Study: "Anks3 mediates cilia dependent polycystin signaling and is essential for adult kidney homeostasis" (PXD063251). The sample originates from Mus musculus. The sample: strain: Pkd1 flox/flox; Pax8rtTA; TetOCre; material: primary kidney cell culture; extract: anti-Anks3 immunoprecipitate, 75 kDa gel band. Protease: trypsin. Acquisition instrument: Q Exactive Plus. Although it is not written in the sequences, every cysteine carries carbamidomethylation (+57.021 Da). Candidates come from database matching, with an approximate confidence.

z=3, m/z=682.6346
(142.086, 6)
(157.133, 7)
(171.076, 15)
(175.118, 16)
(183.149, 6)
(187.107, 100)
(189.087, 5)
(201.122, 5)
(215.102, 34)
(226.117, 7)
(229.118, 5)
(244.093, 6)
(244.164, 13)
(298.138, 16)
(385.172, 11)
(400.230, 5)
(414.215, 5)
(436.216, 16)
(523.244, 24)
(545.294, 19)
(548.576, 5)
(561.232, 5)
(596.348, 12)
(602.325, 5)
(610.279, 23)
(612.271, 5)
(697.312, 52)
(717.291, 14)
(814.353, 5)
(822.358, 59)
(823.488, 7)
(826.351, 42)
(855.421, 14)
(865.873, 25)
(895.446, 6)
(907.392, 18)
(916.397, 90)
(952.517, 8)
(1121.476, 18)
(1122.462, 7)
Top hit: DVTSPINEQDVESSSSSSR + a sodium ion in place of a proton (+21.982 Da) (site open)
Match confidence: strong
Species: Mus musculus
Annotated peaks:
m/z 171.076: internal TS-H2O
m/z 175.118: y1
m/z 187.107: a2
m/z 189.087: internal TS
m/z 201.122: internal VT
m/z 215.102: b2
m/z 229.118: internal VE
m/z 244.093: internal QD
m/z 298.138: b3-H2O
m/z 385.172: b4-H2O
m/z 436.216: y4
m/z 523.244: y5
m/z 610.279: y6
m/z 697.312: y7
m/z 717.291: y13^2
m/z 822.358: y15^2
m/z 826.351: y8
m/z 865.873: y16^2
m/z 907.392: y17-H2O^2
m/z 916.397: y17^2
m/z 1121.476: b10